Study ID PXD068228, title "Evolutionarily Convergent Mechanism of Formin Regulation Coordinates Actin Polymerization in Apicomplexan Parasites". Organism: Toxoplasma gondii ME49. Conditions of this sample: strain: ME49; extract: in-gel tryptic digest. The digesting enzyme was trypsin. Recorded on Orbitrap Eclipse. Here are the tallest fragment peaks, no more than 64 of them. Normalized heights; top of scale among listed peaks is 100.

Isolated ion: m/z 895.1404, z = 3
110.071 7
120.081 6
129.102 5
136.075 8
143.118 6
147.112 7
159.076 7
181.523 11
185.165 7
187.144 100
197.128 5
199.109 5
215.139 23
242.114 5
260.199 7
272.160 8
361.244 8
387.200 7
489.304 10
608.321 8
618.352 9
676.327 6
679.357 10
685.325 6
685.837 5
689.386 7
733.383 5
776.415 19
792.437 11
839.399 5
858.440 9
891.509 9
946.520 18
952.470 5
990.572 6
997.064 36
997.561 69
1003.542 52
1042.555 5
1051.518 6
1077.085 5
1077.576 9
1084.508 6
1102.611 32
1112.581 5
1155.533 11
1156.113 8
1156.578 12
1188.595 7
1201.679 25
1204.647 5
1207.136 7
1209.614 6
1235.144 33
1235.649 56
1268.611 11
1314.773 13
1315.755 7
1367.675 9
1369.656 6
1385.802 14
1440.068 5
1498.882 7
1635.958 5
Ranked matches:
  TIGTSAC(+57.02)PPYHLAIVVGGLSAEQTLK [confident, 99%]
Theoretical neutral mass: 2682.4051 Da | Precursor error: -2.1 ppm | Matched intensity: 75% | Bond coverage: 21 of 25 | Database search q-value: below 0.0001 | Stretches of unproven order: T1-I2, P8-Y10, G18-L19
Explained peaks: a2+ at 187.14, y19++ M+1 at 997.56, y24++ M+1 at 1235.65, y10+ at 1003.54, y19++ at 997.06, y24++ at 1235.14, y11+ at 1102.61, y12+ at 1201.68, b2+ at 215.14, y7+ at 776.42, y9+ at 946.52, y14+ at 1385.80, y13+ at 1314.77, internal PPYHLA at 679.36, y4+ at 489.30, y5+ at 618.35, b3+ at 272.16, y22++ at 1156.11, imm(Y) at 136.08, internal PPYHL at 608.32, y3+ at 361.24, y6+ at 689.39, imm(H) at 110.07, y1+ at 147.11, y2+ at 260.20, internal GT at 159.08, y15+ at 1498.88, b13-H2O++ at 676.33, b13+ at 1369.66, b13++ at 685.33, y1-H2O+ at 129.10, y16+ at 1635.96, y20++ at 1077.09, y21++ at 1112.58, b2-H2O+ at 197.13